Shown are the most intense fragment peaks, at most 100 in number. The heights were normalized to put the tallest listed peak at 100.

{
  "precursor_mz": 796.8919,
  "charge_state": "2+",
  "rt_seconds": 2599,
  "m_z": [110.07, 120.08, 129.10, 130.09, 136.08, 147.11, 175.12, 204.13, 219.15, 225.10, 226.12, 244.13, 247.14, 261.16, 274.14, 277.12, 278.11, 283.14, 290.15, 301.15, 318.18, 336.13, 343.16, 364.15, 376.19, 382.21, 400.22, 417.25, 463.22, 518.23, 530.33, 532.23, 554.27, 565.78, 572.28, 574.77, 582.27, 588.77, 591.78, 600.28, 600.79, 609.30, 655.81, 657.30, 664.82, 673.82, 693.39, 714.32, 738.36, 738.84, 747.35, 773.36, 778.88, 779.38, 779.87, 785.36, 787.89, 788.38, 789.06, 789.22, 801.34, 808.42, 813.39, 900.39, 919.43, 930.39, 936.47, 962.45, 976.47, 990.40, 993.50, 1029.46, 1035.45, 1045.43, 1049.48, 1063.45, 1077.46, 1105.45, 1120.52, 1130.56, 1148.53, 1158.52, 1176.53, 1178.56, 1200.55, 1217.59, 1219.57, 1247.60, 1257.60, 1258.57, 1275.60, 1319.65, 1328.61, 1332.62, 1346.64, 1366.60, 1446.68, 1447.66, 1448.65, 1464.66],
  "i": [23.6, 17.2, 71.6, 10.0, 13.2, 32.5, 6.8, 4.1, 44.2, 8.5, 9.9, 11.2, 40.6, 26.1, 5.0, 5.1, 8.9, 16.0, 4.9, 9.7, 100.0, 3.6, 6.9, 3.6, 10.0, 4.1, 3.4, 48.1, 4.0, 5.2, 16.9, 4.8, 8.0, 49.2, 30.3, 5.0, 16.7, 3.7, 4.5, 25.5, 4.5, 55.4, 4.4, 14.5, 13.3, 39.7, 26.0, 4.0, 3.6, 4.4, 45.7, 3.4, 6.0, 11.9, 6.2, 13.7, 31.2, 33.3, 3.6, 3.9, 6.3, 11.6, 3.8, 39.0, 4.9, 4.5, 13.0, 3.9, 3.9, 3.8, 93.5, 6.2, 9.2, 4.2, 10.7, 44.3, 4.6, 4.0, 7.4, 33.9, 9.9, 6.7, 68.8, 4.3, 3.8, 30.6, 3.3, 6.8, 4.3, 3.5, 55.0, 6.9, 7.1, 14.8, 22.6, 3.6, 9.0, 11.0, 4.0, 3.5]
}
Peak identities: 147.11 = y1 +K, 261.16 = y2 +N, 318.18 = y3 +G, 417.25 = y4 +V, 530.33 = y5 +L, 693.39 = y6 +Y, 808.42 = y7 +D, 936.47 = y8 +Q, 993.50 = y9 +G, 1130.56 = y10 +H, 565.78 = y10 2+, 1217.59 = y11 +S, 609.30 = y11 2+, 1346.64 = y12 +E, 673.82 = y12 2+, 747.35 = y13 2+ +F, 247.14 = b2 +VF, 376.19 = b3 +E, 463.22 = b4 +S, 600.28 = b5 +H, 657.30 = b6 +G, 785.36 = b7 +Q, 900.39 = b8 +D, 1063.45 = b9 +Y, 532.23 = b9 2+, 1176.53 = b10 +L, 588.77 = b10 2+, 1275.60 = b11 +V, 1332.62 = b12 +G, 129.10 = y1-H2O, 130.09 = y1-NH3, 244.13 = y2-NH3, 301.15 = y3-NH3, 400.22 = y4-NH3, 976.47 = y9-NH3, 1328.61 = y12-H2O, 664.82 = y12-H2O 2+, 738.36 = y13-H2O 2+, 738.84 = y13-NH3 2+, 582.27 = b5-H2O, 1045.43 = b9-H2O, 1158.52 = b10-H2O, 1258.57 = b11-NH3, 219.15 = a2, 572.28 = a5, 1035.45 = a9, 1148.53 = a10, 1247.60 = a11, 787.89 = precursor-H2O 2+, 788.38 = precursor-NH3 2+, 225.10 = internal SH, 277.12 = internal FE, 364.15 = internal FES, 110.07 = Imm-H, 120.08 = Imm-F, 136.08 = Imm-Y
Best match: VFESHGQDYLVGNK (0.99)
Modified residues: none
Chemical formula: C71H105N19O23
Error: +3.9 ppm
Matched intensity: 85%
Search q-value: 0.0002
Protein: Glutathione S-transferase A6 (Gsta6, Q6AXY0)
Protein positions: 139-152
Measured neutral mass: 1591.769 Da

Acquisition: The biological source of the sample is Rattus norvegicus. Sample conditions: strain: BXH6 recombinant inbred; material: liver; genotype: wild type. The enzyme used for digestion was trypsin. Precursors were fragmented using HCD; instrument: Orbitrap Exploris 480.